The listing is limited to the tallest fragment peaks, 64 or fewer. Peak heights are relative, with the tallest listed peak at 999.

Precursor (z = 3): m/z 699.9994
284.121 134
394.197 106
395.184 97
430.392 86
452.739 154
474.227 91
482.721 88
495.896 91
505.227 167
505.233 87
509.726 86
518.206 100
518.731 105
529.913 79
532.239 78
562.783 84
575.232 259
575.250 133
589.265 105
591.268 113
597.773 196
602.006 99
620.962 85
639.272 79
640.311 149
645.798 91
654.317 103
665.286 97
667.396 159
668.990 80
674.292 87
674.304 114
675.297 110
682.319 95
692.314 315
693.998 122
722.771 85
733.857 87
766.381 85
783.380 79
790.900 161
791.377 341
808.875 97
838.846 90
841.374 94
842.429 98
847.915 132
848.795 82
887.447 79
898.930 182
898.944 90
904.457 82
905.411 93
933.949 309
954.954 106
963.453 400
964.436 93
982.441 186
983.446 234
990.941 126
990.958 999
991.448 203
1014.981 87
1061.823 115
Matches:
  ATEDTFKDTANLVKEDSDV: 0.99
Monoisotopic mass: 2096.9750 Da
Mass error: +0.7 ppm
Matched intensity: 50%
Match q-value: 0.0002
Protein match: Low-density lipoprotein receptor-related protein 2 (Lrp2, A2ARV4)
Species: Mus musculus
Order taken from the database: A1-T2, D4-T5, K7-T9, A10-N11, K14-D18
Annotated peaks: 692.314 (y(6)) | 791.377 (y(7)) | 904.457 (y(8)) | 452.739 (y(8)++) | 790.900 (y(14)++) | 898.930 (y(16)++) | 963.453 (y(17)++) | 518.206 (b(5)) | 665.286 (b(6)) | 505.227 (b(9)++) | 597.773 (b(11)++) | 654.317 (b(12)++) | 990.958 (b(18)++) | 674.304 (y(6)-H2O) | 887.447 (y(8)-NH3) | 954.954 (y(17)-NH3++) | 284.121 (b(3)-H2O) | 991.448 (b(9)-H2O) | 532.239 (b(10)-NH3++) | 589.265 (b(11)-NH3++) | 645.798 (b(12)-NH3++) | 982.441 (b(18)-NH3++) | 693.998 (parent-H2O+++)

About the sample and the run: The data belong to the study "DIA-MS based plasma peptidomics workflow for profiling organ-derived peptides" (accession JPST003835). Species of origin: Mus musculus. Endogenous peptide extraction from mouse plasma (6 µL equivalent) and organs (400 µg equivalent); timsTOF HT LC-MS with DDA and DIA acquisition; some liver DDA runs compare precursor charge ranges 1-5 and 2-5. Experimental condition: material: kidney; extract: endogenous peptide extract. Undigested sample; no protease applied. The instrument was timsTOF HT.